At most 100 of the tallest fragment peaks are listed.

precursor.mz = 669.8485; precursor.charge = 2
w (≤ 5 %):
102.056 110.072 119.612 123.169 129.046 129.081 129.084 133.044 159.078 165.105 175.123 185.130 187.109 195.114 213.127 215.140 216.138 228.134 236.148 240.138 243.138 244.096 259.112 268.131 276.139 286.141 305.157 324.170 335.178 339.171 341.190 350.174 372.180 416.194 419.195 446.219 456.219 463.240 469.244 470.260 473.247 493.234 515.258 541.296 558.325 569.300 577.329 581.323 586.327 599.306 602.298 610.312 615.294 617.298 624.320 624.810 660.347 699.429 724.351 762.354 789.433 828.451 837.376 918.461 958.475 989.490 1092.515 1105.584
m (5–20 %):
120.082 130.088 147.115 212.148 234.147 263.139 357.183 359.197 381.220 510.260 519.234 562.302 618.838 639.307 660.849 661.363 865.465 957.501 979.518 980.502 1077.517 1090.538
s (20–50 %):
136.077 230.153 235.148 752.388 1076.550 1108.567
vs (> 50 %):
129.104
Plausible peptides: {"YVSAEQVVQGMK": 0.95}
PTMs: none | Elemental formula: C58H95N15O19S | Monoisotopic mass: 1337.6649 Da | Mass error: +13.1 ppm | Cleavages seen: 9 of 11 | Source protein: Thioredoxin domain-containing protein 12 (TXNDC12, O95881) | Termini: one end was not made by the enzyme | Order taken from the database: Y1-V2, G10-M11
Ion assignments: imm(E) at 102.056 | y1-H2O at 129.104 | y1-NH3 at 130.088 | imm(Y) at 136.077 | y1 at 147.115 | a2 at 235.148 | a2 13C at 236.148 | b2 at 263.139 | y3 at 335.178 | b3 at 350.174 | y4 at 463.240 | y5 at 562.302 | precursor-H2O^2+ at 660.849 | y6 at 661.363 | y7 at 789.433 | y8 at 918.461 | y9 at 989.490 | y10 at 1076.550

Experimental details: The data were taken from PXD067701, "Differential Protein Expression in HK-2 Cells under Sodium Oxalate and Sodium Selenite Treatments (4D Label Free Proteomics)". Derived from Homo sapiens. Recorded for this sample: strain: HK-2; material: cells. Proteolysis was carried out with trypsin. Fragment spectra were generated by HCD and measured on Q Exactive.